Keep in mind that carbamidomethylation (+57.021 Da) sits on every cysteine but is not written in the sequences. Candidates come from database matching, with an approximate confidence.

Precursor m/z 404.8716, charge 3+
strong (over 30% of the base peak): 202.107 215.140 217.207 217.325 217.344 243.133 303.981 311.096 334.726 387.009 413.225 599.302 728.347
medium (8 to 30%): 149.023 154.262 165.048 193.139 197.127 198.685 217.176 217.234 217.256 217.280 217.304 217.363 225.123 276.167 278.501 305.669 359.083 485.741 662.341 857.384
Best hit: LELEEWHTR (confidence 99%)
PTMs: none; Elemental formula: C54H81N15O17; Error: -0.4 ppm; Cleavages seen: 6 of 8; Source protein: Clathrin light chain (clta, Q6P937); Position in protein: 128-136; Species: Danio rerio; Precursor neutral mass: 1211.593 Da; Residues whose order the peaks leave open: L1-E2, T8-R9
Fragment annotation: 215.140 -> a2, 225.123 -> b2-H2O, 243.133 -> b2, 276.167 -> y2, 413.225 -> y3, 485.741 -> y7(2+), 599.302 -> y4, 728.347 -> y5, 857.384 -> y6

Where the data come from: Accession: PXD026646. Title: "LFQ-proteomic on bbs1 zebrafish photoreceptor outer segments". The sample was obtained from Danio rerio. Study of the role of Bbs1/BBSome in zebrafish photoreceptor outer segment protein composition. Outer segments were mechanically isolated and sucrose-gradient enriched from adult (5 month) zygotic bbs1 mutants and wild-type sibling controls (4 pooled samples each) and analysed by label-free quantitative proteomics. The sample: material: photoreceptor outer segments (retina); genotype: bbs1 knockout; time: adult, 5 months; extract: sucrose gradient enriched outer segments. Proteins were subjected to digestion with trypsin. Instrument = Q Exactive HF; fragmentation = HCD.